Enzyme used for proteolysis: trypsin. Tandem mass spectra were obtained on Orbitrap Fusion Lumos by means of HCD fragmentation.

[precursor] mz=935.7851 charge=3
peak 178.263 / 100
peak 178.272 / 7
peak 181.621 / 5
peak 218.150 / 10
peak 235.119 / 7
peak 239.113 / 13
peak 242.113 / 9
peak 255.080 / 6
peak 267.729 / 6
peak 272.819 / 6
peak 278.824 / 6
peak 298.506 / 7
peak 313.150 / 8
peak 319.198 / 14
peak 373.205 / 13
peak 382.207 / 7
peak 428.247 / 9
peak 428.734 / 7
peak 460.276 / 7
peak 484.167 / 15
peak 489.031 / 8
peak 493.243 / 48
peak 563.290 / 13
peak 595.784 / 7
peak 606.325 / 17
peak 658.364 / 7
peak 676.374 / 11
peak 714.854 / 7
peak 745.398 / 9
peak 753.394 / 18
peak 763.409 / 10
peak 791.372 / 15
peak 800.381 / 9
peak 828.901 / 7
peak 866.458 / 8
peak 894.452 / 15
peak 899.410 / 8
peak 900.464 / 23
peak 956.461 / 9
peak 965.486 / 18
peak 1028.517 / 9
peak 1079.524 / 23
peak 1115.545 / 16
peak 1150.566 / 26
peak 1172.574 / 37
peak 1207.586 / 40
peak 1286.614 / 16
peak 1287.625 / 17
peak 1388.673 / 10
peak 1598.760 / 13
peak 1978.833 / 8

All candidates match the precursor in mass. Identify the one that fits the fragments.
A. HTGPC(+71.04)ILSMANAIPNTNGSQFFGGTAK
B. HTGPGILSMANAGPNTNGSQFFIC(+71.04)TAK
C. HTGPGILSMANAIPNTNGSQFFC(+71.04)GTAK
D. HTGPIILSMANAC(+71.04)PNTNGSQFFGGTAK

Answer: B
Matched ions (b and y): 3 for A, 22 for B, 12 for C and 4 for D.

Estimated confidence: 0.90
Peak assignments: 218.15: y2 +AK, 319.20: y3 +T, 493.24: y4 +C(+71.04), 606.33: y5 +I, 753.39: y6 +F, 900.46: y7 +F, 1028.52: y8 +Q, 1115.55: y9 +S, 1172.57: y10 +G, 1286.61: y11 +N, 1598.76: y14 +PNT, 956.46: y18 2+, 239.11: b2 +HT, 563.29: b6, 676.37: b7 +L, 763.41: b8 +S, 382.21: b8 2+, 894.45: b9 +M, 965.49: b10 +A, 1079.52: b11 +N, 1150.57: b12 +A, 1207.59: b13 +G, 791.37: y14-NH3 2+, 658.36: b7-H2O, 745.40: b8-H2O, 373.21: b8-H2O 2+, 595.78: b13-NH3 2+, 1287.63: b14-NH3, 866.46: a9, 313.15: PNT internal